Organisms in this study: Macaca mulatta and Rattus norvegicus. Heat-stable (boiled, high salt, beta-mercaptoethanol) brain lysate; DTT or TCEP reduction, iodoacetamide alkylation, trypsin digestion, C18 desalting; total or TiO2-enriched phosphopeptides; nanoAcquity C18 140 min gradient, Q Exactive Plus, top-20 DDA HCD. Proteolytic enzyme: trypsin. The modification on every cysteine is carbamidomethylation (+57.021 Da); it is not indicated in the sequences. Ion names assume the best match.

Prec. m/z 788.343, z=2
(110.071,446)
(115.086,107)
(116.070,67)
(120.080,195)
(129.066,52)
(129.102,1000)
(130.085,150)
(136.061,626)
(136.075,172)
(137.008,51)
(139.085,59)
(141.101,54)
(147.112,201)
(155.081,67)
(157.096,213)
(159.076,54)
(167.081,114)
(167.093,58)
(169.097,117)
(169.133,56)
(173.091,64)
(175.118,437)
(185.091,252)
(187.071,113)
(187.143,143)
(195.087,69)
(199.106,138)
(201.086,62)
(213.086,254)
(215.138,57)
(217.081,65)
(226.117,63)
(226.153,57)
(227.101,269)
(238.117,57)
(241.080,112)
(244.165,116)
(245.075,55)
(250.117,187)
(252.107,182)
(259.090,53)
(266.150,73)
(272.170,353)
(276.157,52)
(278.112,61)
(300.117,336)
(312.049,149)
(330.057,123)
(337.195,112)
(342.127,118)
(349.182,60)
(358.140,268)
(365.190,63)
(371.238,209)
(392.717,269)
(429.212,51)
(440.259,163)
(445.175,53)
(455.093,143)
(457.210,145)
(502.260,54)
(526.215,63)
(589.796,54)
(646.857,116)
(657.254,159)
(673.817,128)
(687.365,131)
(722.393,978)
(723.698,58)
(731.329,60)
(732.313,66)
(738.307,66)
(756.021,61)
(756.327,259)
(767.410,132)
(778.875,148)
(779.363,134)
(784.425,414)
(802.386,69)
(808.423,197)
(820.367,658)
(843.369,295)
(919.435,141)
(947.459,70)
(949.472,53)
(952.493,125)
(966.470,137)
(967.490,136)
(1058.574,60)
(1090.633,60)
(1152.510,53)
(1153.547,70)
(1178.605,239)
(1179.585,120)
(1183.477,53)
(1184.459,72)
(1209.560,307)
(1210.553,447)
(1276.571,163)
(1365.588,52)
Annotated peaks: y1 +R 175.118; y3 +PV 371.238; y7 820.367; y8 +V 919.435; y11 +PEM 1276.571; b2 +SP 185.091; b3 +D 300.117; b5 +PE 526.215; b6 +M 657.254; b7 +V 756.327; y4-H3PO4 440.259; y7-H3PO4 722.393; y9-H3PO4 952.493; y11-H3PO4 1178.605; y11-H3PO4 2+ 589.796; b2-H2O 167.081; b7-H2O 738.307; a2 157.096; int DPE 342.127; int PEM 358.140; int PEMV 457.210
Peptide matches:
#1 SPDPEMVPQGS(ph)PVR: 90%
Formula: C63H103N18O25PS; Backbone bonds with an ion: 7 of 13; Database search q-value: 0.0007; Observed mass: 1574.671 Da; Stretches of unproven order: S1-P2, P4-E5, P8-S11, P12-V13